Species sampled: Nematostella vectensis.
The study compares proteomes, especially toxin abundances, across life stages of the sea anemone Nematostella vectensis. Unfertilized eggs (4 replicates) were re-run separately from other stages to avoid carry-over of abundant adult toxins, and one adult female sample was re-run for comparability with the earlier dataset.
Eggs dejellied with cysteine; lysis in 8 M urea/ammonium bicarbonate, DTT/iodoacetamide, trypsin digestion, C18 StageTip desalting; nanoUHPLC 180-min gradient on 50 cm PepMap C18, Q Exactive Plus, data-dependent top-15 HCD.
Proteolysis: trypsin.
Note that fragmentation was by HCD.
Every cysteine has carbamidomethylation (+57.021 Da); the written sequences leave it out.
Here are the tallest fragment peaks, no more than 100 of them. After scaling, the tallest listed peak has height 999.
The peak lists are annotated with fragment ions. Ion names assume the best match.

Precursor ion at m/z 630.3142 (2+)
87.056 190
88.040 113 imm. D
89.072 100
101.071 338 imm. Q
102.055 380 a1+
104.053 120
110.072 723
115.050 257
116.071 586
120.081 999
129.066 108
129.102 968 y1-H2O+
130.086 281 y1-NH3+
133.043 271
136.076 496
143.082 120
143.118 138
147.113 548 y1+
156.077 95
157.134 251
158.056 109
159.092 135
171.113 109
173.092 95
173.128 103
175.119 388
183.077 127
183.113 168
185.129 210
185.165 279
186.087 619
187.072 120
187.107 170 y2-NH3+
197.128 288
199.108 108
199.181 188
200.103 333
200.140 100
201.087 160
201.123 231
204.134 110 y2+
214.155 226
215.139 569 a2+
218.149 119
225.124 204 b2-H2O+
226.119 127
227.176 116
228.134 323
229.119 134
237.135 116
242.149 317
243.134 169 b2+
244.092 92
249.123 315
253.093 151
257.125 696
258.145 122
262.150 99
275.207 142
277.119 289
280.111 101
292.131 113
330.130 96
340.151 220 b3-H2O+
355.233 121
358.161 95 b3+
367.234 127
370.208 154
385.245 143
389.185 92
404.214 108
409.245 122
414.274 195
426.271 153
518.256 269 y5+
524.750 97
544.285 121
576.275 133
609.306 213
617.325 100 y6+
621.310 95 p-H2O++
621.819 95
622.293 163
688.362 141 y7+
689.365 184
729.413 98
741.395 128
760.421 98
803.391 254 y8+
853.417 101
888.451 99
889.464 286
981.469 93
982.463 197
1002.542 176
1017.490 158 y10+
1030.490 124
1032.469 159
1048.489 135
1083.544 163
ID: EIDVDAVAQDGK (fairly high, 90%)
Modified residues: none | Chemical formula: C52H86N14O22 | Error: +7.7 ppm | Explained intensity: 24% | Backbone bonds with an ion: 8 of 11 | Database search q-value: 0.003 | From protein: Multifunctional protein CAD (NEMVEDRAFT_v1g189113, A7SF31) | Order taken from the database: E1-I2, A8-D10